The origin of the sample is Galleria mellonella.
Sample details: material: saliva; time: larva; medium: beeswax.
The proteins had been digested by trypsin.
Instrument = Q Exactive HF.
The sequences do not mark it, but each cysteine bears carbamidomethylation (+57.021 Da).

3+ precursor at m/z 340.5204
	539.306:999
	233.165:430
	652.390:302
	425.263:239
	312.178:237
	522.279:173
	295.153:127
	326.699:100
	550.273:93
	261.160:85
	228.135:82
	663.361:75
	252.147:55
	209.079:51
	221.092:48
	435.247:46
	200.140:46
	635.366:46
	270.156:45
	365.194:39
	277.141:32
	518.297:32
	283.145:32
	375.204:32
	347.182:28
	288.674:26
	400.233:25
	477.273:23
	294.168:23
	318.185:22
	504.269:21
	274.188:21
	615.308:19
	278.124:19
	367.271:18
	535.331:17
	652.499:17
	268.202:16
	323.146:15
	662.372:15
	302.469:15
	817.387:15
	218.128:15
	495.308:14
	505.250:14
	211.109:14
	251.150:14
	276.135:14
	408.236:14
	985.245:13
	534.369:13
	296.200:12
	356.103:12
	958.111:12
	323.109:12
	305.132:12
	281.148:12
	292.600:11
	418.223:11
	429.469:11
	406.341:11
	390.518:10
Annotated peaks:
| m/z | ion |
|---|---|
| 200.140 | LN-CO internal |
| 221.092 | b2 |
| 228.135 | LN internal |
| 233.165 | FL-CO internal |
| 251.150 | IH internal |
| 261.160 | FL internal |
| 270.156 | y4++ |
| 294.168 | y2-H2O |
| 295.153 | y2-NH3 |
| 312.178 | y2 |
| 318.185 | y5-NH3++ |
| 326.699 | y5++ |
| 365.194 | NIH internal |
| 375.204 | FLN internal |
| 400.233 | y6++ |
| 408.236 | y3-NH3 |
| 425.263 | y3 |
| 522.279 | y4-NH3 |
| 539.306 | y4 |
| 635.366 | y5-NH3 |
| 652.390 | y5 |
Best hit: GYFLNIHR
Probability: 99%
Calculated monoisotopic mass: 1018.5348 Da
Error: +4.4 ppm
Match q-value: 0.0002
Measured neutral mass: 1018.539 Da
Residues whose order the peaks leave open: G1-Y2, H7-R8